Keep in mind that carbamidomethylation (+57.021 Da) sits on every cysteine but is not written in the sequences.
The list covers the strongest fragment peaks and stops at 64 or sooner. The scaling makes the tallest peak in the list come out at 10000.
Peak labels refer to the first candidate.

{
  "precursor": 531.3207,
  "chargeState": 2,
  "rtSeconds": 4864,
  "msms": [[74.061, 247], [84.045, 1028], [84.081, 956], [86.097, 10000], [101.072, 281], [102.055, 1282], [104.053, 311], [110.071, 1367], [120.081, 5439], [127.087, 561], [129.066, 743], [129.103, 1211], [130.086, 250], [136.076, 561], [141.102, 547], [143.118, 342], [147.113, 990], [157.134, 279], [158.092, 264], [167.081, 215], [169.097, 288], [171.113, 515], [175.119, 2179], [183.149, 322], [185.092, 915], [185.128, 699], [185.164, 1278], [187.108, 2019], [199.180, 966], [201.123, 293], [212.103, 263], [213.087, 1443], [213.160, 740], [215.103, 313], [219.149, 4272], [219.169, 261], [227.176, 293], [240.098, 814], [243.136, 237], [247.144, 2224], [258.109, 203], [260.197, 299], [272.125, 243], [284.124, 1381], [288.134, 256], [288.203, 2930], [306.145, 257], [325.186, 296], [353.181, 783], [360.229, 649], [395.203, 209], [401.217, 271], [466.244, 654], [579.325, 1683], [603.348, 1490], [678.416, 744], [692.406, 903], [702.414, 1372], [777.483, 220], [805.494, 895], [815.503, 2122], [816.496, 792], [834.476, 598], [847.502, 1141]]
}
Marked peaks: {"y1": 175.119, "y2": 288.203, "y5": 603.348, "y6": 702.414, "y7": 815.503, "b2": 247.144, "b3": 360.229, "y1-17": 158.092, "a2": 219.149, "VL-28 internal": 185.164, "IS internal": 201.123, "VL internal": 213.160, "Imm-L/I": 86.097, "Imm-F": 120.081}
Likeliest peptide: FVLVISDLR
Conf.: high, 99%
Formula: C50H84N12O13; Error: -1.2 ppm; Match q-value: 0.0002; Order not fixed by the main ion series: F1-V2, I5-D7

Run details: Source organism: Myxococcus xanthus DK 1622. The study asks how PilY1 and four minor pilins contribute to type IVa pilus extension in Myxococcus xanthus. Label-free proteomics was used on whole-cell extracts of cells grown on CTT agar and on pull-downs of tagged PilY1.3 or PilW3 against tagged GFP controls, to find interaction partners within the pilus machine. Conditions of this sample: strain: DK1622 derivative. The proteins had been digested by trypsin. The instrument in this experiment was Q Exactive.